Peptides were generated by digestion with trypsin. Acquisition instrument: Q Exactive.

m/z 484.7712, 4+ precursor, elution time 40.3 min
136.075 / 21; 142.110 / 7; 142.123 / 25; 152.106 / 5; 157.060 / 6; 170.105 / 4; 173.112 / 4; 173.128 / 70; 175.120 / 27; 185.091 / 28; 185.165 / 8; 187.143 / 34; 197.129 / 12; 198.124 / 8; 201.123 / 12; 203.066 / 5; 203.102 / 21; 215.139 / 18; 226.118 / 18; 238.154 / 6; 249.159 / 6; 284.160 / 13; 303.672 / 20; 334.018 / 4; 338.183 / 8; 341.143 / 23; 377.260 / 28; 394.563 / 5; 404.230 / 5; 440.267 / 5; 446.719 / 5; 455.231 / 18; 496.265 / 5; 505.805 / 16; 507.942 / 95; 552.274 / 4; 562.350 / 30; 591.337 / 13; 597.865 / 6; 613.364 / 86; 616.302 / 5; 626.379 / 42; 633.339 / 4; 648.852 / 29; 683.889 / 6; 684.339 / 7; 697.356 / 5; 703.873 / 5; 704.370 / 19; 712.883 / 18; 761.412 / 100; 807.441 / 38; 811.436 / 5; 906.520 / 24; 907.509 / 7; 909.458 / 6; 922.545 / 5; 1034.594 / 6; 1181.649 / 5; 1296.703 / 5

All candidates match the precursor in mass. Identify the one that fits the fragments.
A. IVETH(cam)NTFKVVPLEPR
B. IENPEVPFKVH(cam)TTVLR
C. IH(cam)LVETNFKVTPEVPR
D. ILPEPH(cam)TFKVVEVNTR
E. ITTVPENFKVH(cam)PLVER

E.

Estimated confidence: strong, 90%
Matched peaks: {"int. TV-CO": 173.128, "y1": 175.120, "int. TT-H2O": 185.091, "a2": 187.143, "b2-H2O": 197.129, "int. TV": 201.123, "int. TT": 203.102, "b2": 215.139, "int. PEN": 341.143, "y9+++": 394.563, "y6++": 404.230, "y12+++": 507.942, "y9++": 591.337, "y5": 613.364, "int. PENFK": 616.302, "y11-H2O++": 703.873, "y11-NH3++": 704.370, "y11++": 712.883, "y12++": 761.412, "y6": 807.441, "y7": 906.520, "y8": 1034.594}